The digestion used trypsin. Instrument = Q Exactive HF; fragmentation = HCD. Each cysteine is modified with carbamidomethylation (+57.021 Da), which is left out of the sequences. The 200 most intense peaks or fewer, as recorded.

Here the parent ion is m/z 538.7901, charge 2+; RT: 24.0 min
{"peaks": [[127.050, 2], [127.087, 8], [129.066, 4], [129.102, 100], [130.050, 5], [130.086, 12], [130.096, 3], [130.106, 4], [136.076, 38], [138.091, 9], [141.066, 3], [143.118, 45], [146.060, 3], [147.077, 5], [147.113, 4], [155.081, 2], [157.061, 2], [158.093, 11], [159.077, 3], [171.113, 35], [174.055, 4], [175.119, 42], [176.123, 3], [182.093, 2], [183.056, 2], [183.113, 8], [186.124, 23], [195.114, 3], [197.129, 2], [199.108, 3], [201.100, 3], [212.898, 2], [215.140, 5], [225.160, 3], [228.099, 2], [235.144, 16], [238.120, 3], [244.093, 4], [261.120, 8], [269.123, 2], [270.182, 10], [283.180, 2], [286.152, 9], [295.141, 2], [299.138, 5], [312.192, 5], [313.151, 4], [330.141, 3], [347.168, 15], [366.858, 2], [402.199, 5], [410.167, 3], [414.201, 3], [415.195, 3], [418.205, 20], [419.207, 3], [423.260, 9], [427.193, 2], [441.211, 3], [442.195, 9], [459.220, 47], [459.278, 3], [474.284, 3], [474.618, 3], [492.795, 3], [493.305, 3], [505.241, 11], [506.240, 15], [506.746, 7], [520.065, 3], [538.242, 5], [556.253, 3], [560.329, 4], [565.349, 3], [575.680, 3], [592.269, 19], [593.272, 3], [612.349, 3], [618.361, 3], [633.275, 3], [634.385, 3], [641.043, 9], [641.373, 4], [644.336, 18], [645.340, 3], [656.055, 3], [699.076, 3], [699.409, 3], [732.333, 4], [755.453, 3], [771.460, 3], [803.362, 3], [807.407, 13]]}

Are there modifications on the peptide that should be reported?
Modifications to report: none.

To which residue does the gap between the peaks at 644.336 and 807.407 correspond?
They sit 163.071 apart, and that matches tyrosine (Y) (residue mass 163.063).

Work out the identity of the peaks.
m/z 147.077: y1 +Q
m/z 261.120: y2 +N
m/z 459.220: y4 +PT
m/z 644.336: y6 +GK
m/z 807.407: y7 +Y
m/z 171.113: b2 +GI
m/z 270.182: b3 +V
m/z 618.361: b6 +YGK
m/z 129.066: y1-H2O
m/z 130.050: y1-NH3
m/z 244.093: y2-NH3
m/z 441.211: y4-H2O
m/z 442.195: y4-NH3
m/z 143.118: a2
m/z 295.141: int PTN-H2O
m/z 313.151: int PTN
m/z 136.076: imm(Y)
m/z 645.340: y6 iso1

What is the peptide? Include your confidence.
GIVYGKPTNQ - near certain, 99%

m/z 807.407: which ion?
m/z 807.407, ion y7, the last 7 residues (YGKPTNQ), charge 1+.

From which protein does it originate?
Large ribosomal subunit protein eL15z (RPL15A, O23515), residues 78 to 87 (shared; other genes: 2).

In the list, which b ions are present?
b2, b3 and b6.

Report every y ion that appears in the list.
y1, y2, y4, y6 and y7.